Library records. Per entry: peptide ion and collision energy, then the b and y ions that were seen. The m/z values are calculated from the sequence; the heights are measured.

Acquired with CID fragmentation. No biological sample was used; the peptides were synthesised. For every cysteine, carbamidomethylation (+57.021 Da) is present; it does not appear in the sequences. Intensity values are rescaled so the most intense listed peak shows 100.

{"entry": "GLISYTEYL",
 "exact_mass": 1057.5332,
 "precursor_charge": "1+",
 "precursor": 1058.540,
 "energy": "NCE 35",
 "m_z": [525.255, 534.292, 635.340, 688.319, 764.383, 775.351, 888.435, 927.446],
 "ab": [3, 3, 8, 9, 36, 14, 6, 100],
 "ann": ["y(4)", "b(5)", "b(6)", "y(5)", "b(7)", "y(6)", "y(7)", "b(8)"]}

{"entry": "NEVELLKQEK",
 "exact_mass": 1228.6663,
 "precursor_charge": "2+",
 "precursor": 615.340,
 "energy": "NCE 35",
 "m_z": [244.093, 276.155, 343.161, 379.742, 404.214, 444.263, 472.204, 493.798, 532.309, 542.288, 558.319, 585.288, 645.393, 698.372, 758.477, 826.467, 887.520, 954.525, 986.588, 1083.568, 1115.631],
 "ab": [34, 4, 37, 2, 19, 5, 17, 98, 50, 2, 18, 17, 44, 22, 49, 4, 100, 10, 67, 21, 1],
 "ann": ["b(2)", "y(2)", "b(3)", "y(6)^2+", "y(3)", "y(7)^2+", "b(4)", "y(8)^2+", "y(4)", "b(9)^2+", "y(9)^2+", "b(5)", "y(5)", "b(6)", "y(6)", "b(7)", "y(7)", "b(8)", "y(8)", "b(9)", "y(9)"]}

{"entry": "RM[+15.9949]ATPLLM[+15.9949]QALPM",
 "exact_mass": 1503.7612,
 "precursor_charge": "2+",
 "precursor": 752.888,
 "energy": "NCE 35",
 "m_z": [247.111, 360.195, 375.181, 473.746, 476.229, 537.775, 559.291, 573.281, 629.836, 678.362, 686.365, 706.326, 799.449, 819.410, 946.485, 1029.547, 1074.543, 1145.581, 1258.665],
 "ab": [29, 3, 1, 2, 7, 3, 3, 26, 57, 10, 6, 4, 4, 2, 4, 6, 2, 7, 100],
 "ann": ["y(2)", "y(3)", "b(3)", "b(8)^2+", "b(4)", "b(9)^2+", "y(5)", "b(5)", "b(11)^2+", "b(12)^2+", "b(6)", "y(6)", "b(7)", "y(7)", "b(8)", "y(9)", "b(9)", "b(10)", "b(11)"]}

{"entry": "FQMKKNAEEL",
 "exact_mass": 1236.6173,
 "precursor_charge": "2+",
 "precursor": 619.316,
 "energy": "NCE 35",
 "m_z": [261.145, 276.134, 332.186, 389.207, 390.187, 407.175, 416.232, 424.726, 461.224, 481.752, 489.247, 535.270, 545.782, 553.769, 575.267, 663.365, 703.362, 777.408, 831.457, 848.445, 962.498, 977.487, 1090.556, 1106.530],
 "ab": [6, 65, 2, 4, 6, 13, 3, 6, 3, 14, 19, 7, 33, 58, 11, 10, 38, 10, 100, 18, 100, 43, 1, 1],
 "ann": ["y(2)", "b(2)", "b(5)^2+", "b(6)^2+", "y(3)", "b(3)", "y(7)^2+", "b(7)^2+", "y(4)", "y(8)^2+", "b(8)^2+", "b(4)", "y(9)^2+", "b(9)^2+", "y(5)", "b(5)", "y(6)", "b(6)", "y(7)", "b(7)", "y(8)", "b(8)", "y(9)", "b(9)"]}

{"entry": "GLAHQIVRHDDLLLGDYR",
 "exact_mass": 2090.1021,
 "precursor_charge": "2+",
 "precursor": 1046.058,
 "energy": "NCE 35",
 "m_z": [338.182, 453.209, 506.794, 507.267, 510.231, 564.307, 620.352, 621.821, 678.363, 719.420, 734.905, 736.399, 791.447, 792.928, 849.483, 856.958, 875.521, 877.471, 925.487, 959.003, 961.006, 964.510, 1012.580, 1017.548, 1079.537, 1127.607, 1216.596, 1242.634, 1355.718, 1372.697, 1471.765, 1581.886, 1638.907, 1753.934, 1916.998],
 "ab": [30, 1, 1, 2, 2, 2, 8, 1, 3, 7, 4, 6, 5, 2, 91, 3, 10, 4, 4, 6, 4, 41, 13, 11, 5, 40, 14, 100, 3, 1, 2, 3, 1, 80, 6],
 "ann": ["y(2)", "y(3)", "b(9)^2+", "b(5)", "y(4)", "b(10)^2+", "b(6)", "b(11)^2+", "b(12)^2+", "b(7)", "b(13)^2+", "y(6)", "b(14)^2+", "y(13)^2+", "y(7)", "y(14)^2+", "b(8)", "b(16)^2+", "y(15)^2+", "b(17)^2+", "y(16)^2+", "y(8)", "b(9)", "y(17)^2+", "y(9)", "b(10)", "y(10)", "b(11)", "b(12)", "y(11)", "y(12)", "b(14)", "b(15)", "b(16)", "b(17)"]}